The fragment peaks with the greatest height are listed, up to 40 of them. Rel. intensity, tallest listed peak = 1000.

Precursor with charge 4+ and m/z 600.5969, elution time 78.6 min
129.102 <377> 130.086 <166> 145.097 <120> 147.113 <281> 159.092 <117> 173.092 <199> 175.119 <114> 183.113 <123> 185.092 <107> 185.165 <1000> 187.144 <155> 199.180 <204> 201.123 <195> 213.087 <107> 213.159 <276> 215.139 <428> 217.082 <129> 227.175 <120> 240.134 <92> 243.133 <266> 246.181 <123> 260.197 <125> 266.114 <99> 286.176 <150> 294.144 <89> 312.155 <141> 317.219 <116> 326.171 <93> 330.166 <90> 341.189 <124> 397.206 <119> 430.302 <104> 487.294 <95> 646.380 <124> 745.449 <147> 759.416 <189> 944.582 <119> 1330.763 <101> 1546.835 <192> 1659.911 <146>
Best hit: VIIETALLTDEEKAKVSELAVK (secure)
Elemental formula: C107H187N25O36 | Monoisotopic mass: 2398.3571 Da | Precursor mass error: +0.6 ppm | Backbone bonds with an ion: 11 of 21 | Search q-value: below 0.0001 | Source protein: Deoxyribose-phosphate aldolase (deoC, A0A0B6A9R5) | Location: 127-148 | Order not shown by the fragments: V1-I2, I3-L7, T9-D10, E11-K13, A14-K15, S17-E18
Interpreted peaks: {"129.10": "y1-H2O", "130.09": "y1-NH3", "145.10": "internal-TA-CO", "147.11": "y1", "173.09": "internal-TA", "185.17": "a2", "187.14": "internal-LT-CO", "199.18": "internal-II-CO", "213.16": "b2", "215.14": "internal-LT", "217.08": "internal-TD", "227.18": "internal-II", "243.13": "internal-IE", "246.18": "y2", "286.18": "internal-TAL", "312.16": "internal-LTD-H2O", "317.22": "y3", "330.17": "internal-LTD", "430.30": "y4", "646.38": "y6", "745.45": "y7", "944.58": "y9", "1330.76": "y12", "1546.84": "y14", "1659.91": "y15"}

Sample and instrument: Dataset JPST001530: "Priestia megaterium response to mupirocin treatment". The sample originates from Priestia megaterium NBRC 15308 = ATCC 14581. Conditions of this sample: strain: NBRC 15308 (ATCC 14581). Enzyme: trypsin. The spectra were recorded on Q Exactive.